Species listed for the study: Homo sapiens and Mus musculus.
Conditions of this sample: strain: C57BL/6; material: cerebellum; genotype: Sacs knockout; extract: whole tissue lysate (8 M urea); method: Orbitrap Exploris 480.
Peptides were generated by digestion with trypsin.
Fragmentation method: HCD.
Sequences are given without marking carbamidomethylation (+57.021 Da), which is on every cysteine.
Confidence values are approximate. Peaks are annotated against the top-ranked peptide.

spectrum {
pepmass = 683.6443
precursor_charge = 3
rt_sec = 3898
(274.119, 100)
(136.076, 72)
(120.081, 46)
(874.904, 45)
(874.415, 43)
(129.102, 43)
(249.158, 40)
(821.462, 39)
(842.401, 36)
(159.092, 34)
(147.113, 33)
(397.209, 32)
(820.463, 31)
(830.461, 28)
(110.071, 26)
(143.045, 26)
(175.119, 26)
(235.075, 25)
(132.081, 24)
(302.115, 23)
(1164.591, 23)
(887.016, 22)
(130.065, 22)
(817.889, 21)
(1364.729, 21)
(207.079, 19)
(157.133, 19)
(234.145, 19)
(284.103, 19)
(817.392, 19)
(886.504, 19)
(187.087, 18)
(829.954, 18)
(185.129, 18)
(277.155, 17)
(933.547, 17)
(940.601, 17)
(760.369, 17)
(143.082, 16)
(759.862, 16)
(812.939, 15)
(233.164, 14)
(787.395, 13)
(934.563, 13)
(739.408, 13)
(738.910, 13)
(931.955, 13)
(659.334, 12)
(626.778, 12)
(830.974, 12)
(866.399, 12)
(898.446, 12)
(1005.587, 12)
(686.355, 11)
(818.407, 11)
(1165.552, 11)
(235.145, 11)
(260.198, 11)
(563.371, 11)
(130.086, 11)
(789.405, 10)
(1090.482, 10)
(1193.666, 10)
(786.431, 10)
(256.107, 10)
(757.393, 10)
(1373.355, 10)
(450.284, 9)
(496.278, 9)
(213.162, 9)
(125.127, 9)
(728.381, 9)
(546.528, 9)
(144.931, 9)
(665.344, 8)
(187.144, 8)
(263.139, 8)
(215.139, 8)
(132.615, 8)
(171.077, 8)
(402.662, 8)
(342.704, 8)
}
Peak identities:
ion	m/z
y1 +K	147.113
y2 +S	234.145
y3 +Y	397.209
y4 +V	496.278
y5 +Y	659.334
y6 +Q	787.395
y10(2+)	686.355
y11(2+) +M(ox)	759.862
y12(2+) +D	817.392
y13(2+) +N	874.415
b2 +DW	302.115
y1-18	129.102
y1-17	130.086
b2-18	284.103
a2	274.119
imm(Y)	136.076
imm(W)	159.092
y11(2+) iso1	760.369
y12(2+) iso1	817.889
Peptide candidates:
* DWNDM(ox)ERIWQYVYSK [confident, 99%]
Mods: oxidation on M5; Calculated monoisotopic mass: 2047.9098 Da; Precursor error: +0.6 ppm; Cleavages seen: 10 of 14